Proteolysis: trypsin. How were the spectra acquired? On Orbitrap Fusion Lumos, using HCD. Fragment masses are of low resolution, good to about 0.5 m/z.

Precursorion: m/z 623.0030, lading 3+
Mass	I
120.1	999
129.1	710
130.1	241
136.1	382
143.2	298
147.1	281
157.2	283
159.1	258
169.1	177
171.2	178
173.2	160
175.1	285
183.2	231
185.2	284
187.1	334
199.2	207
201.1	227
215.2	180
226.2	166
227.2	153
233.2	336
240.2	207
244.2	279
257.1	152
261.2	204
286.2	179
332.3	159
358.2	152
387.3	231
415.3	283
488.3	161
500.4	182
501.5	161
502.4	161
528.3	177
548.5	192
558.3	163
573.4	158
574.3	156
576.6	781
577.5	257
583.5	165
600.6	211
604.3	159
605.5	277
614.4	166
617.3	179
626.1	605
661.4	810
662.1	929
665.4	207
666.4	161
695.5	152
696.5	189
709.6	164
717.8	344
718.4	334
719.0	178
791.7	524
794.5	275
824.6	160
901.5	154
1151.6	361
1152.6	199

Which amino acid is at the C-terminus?
Arginine, written R.

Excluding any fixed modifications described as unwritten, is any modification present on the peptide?
Modifications to report: none.

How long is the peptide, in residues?
Residue count: 17.

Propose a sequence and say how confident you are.
EGVFIAVGGDKEYTLLR
Certainty: very strong
Alternatives: nothing close

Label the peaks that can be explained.
| m/z | ion |
|---|---|
| 120.1 | Imm-F |
| 661.4 | y12²⁺ |
| 576.6 | y10²⁺ |
| 626.1 | y11²⁺ |
| 791.7 | y14²⁺ |
| 136.1 | Imm-Y |
| 1151.6 | y10 |
| 717.8 | y13²⁺ |
| 187.1 | b2 |
| 175.1 | y1 |
| 157.2 | y1-H2O |
| 415.3 | b4-H2O |
| 794.5 | y6 |
| 159.1 | a2 |
| 387.3 | b8²⁺ |
| 201.1 | y3²⁺ |
| 665.4 | y5 |
| 1152.6 | y10 13C |
| 286.2 | b3 |
| 169.1 | b2-H2O |
| 502.4 | y4 |